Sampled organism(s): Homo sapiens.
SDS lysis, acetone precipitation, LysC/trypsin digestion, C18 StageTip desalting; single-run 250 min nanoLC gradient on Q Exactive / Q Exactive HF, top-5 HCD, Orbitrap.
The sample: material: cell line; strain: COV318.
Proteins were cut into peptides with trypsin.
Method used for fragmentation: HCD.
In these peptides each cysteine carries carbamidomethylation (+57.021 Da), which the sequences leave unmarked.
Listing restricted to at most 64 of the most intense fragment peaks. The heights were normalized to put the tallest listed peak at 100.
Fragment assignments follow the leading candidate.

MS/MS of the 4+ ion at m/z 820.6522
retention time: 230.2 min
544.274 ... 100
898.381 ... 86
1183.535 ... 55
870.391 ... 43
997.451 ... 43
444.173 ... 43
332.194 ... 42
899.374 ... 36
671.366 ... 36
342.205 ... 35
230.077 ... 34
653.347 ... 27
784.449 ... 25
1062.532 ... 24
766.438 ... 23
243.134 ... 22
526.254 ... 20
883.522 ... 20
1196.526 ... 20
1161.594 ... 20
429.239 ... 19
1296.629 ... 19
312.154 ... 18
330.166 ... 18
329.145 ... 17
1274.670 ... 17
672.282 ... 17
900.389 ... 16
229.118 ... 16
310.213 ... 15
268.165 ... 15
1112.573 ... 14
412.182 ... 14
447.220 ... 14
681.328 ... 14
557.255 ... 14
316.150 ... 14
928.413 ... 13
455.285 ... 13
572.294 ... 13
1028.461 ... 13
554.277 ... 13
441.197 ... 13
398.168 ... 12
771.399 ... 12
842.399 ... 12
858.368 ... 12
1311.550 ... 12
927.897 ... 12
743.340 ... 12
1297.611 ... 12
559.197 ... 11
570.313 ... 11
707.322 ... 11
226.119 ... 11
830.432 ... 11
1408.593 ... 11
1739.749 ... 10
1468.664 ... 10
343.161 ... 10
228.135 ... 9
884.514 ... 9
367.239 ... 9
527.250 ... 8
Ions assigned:
  332.194 y_3
  447.220 y_4
  544.274 y_5
  681.328 y_6
  898.381 y_8
  997.451 y_9
  1183.535 y_10
  1296.629 y_11
  1468.664 y_13
  1739.749 y_16
  870.391 y_16²⁺
  927.897 y_17²⁺
  342.205 b_3
  455.285 b_4
  570.313 b_5
  671.366 b_6
  784.449 b_7
  883.522 b_8
  1112.573 b_10
  527.250 y_5-NH3
  653.347 b_6-H2O
  766.438 b_7-H2O
  228.135 NL internal
  229.118 LD internal
  230.077 DN internal
  243.134 LE internal
  312.154 LDT-H2O internal
  316.150 SID internal
  329.145 VDN internal
  330.166 LDT internal
  343.161 DNL internal
  398.168 PN[+0.9840]GQ internal
  444.173 PSSGD internal
  557.255 PSSGDI internal
Best hit: VLELDTLVDNLSIDPSSGDIWVGCHPN[+0.9840]GQK, probability 95%
Modified residues: deamidation on N27 | Molecular formula: C142H223N37O50S | Monoisotopic mass: 3278.5765 Da | Mass error: +1.0 ppm | Organism: Homo sapiens